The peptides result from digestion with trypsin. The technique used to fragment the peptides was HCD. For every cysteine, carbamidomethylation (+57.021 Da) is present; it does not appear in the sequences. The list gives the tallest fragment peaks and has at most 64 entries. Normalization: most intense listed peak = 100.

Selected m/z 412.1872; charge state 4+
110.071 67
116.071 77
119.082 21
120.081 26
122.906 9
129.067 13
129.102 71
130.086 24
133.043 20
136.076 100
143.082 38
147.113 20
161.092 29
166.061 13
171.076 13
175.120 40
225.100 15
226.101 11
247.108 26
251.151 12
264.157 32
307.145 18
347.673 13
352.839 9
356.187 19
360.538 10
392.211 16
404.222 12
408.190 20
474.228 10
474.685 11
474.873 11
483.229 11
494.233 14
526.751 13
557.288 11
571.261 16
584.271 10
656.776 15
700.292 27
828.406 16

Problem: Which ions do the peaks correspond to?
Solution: {"y1 +K": 147.11, "y2 +C": 307.15, "y3 +T": 408.19, "y4 +Y": 571.26, "y5 +E": 700.29, "y6 +K": 828.41, "y7 2+ +H": 483.23, "y8 2+ +S": 526.75, "y1-H2O": 129.10, "y1-NH3": 130.09, "y7-H2O 2+": 474.23, "y10-NH3 2+": 656.78, "b2-H2O": 171.08, "a2": 161.09, "int(SH)": 225.10, "imm. H": 110.07, "imm. C(cam)": 133.04, "imm. Y": 136.08}

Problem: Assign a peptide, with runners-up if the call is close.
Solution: STQYNSHKEYTCK 99%

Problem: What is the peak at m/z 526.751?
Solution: m/z: 526.751 | Ion: y8 2+ | Description: the last 8 residues (SHKEYTCK), charge 2+

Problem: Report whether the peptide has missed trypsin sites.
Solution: Number missed: 1, directly after K8.

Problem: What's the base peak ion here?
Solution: The signal at m/z 136.076 is annotated imm. Y: the immonium ion of tyrosine.